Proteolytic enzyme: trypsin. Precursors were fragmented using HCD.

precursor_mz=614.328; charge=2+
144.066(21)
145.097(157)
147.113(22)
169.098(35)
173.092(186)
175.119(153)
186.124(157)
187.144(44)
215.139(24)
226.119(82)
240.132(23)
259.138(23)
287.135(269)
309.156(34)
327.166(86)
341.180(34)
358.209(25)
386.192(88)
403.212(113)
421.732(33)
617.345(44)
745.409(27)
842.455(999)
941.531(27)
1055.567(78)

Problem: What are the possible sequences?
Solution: TANVPQTLPMR (prob. 0.99)

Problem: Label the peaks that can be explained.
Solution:
mz,ion
842.46,y7
287.14,b3
173.09,b2
145.10,a2
175.12,y1
403.21,y3
327.17,internal PQT
226.12,internal PQ
1055.57,y9
187.14,internal TL-CO
617.35,y5
309.16,internal PQT-H2O
421.73,y7++
941.53,y8
745.41,y6
215.14,internal TL
259.14,a3

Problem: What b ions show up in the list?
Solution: b2 and b3.

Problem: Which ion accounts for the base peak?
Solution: At m/z 842.455: y7, corresponding to the last 7 residues (PQTLPMR), charge 1+.

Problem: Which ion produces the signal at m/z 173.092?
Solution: The signal at m/z 173.092 corresponds to b2, namely the first 2 residues (TA), charge 1+.

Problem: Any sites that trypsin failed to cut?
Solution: Missed cleavages: none.